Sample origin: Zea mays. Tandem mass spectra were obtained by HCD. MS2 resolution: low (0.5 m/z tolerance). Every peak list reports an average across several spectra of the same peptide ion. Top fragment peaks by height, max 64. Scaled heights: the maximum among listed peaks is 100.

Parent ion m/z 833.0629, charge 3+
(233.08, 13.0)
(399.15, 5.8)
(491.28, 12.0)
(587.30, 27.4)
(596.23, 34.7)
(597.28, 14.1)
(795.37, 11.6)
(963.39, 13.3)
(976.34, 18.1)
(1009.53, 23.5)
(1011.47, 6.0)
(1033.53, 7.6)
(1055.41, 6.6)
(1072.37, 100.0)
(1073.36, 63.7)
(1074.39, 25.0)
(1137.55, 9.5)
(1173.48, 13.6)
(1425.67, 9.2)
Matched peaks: y4 = 596.23, y8 = 1072.37, y9 +T = 1173.48, y9^2+ = 587.30, b7 = 795.37, b9 +TL = 1009.53, b13 = 1425.67, y8-NH3 = 1055.41, y17-H2O^2+ = 1011.47, y12-NH3^3+ or y12-H2O^3+ = 491.28, y4 13C = 597.28, y8 13C = 1073.36
Putative peptide: KAEEHLSTLQ(deam)ADTPYSEFHHR 0.90
Molecular formula: C109H161N31O37
Backbone bonds with an ion: 5 of 20
Species: Zea mays
Order taken from the database: K1-S7, T8-L9, Q10-D12, P14-E17, F18-R21